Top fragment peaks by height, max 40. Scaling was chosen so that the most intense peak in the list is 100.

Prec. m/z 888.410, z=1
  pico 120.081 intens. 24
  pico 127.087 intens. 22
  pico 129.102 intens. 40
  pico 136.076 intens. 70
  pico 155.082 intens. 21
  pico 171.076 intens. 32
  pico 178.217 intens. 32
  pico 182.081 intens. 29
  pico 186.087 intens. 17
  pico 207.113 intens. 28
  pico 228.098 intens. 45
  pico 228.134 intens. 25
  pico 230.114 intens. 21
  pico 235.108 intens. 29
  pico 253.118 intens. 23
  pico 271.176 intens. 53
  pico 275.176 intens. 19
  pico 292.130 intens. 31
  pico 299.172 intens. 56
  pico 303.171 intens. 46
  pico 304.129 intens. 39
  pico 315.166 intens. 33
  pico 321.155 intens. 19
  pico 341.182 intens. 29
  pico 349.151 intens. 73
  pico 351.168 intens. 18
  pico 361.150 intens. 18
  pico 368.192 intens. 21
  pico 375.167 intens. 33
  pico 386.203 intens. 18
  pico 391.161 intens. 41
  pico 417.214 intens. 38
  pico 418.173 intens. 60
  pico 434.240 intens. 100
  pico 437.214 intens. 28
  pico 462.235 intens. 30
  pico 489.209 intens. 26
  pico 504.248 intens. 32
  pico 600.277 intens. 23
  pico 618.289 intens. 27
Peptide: YAGGLSSAY
Confidence: very likely
Calculated monoisotopic mass: 887.4025 Da; From protein: Keratin, type II cytoskeletal 8 (KRT8, P05787); Species: Homo sapiens; Observed mass: 887.403 Da; Order not shown by the fragments: Y1-A2
Marked peaks: y1 at 182.081, y2 at 253.118, b2 at 235.108, b3 at 292.130, b4 at 349.151, b5 at 462.235, b7-H2O at 618.289, a2 at 207.113, a4 at 321.155, a5 at 434.240, int AGG at 186.087, int GGL at 228.134, int AGGL at 299.172, int GGLS at 315.166, immonium Y at 136.076

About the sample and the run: The sample analysed here came from Homo sapiens. Measurement was carried out with no protease digestion. The spectra come from Orbitrap Fusion Lumos, and fragmentation was by HCD.